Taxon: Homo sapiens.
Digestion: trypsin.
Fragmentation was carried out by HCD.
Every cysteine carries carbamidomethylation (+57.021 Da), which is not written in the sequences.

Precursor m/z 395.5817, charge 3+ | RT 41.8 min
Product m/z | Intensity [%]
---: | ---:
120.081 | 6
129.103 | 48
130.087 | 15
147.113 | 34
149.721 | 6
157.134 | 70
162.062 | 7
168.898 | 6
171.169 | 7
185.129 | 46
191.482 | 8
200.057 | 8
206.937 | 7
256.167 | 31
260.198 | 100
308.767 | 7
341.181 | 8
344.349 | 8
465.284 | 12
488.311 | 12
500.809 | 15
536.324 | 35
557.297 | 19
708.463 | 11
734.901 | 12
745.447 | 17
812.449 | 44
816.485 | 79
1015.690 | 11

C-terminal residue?
Lysine (K).

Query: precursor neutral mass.
1183.723 Da, which is the difference m/z − 1.00728 multiplied by 3.

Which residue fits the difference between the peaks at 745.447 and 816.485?
Difference 71.038, in line with alanine (A) (residue mass 71.037).

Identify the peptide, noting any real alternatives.
IAAIAEKLDLK 99%

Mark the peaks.
129.103 [y1-H2O], 130.087 [y1-NH3], 147.113 [y1], 157.134 [a2], 185.129 [b2], 256.167 [b3], 260.198 [y2], 465.284 [y8^2+], 488.311 [y4], 500.809 [y9^2+], 536.324 [y10^2+], 745.447 [y6], 816.485 [y7]

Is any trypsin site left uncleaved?
The missed-cleavage count is 1, with no cut after K7.

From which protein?
POU domain, class 4, transcription factor 1 (POU4F1, Q01851), residues 385 to 395; the same sequence is also encoded elsewhere (other genes: 2).

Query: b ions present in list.
b2 and b3.

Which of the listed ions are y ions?
y1, y2, y4, y6, y7, y8, y9 and y10.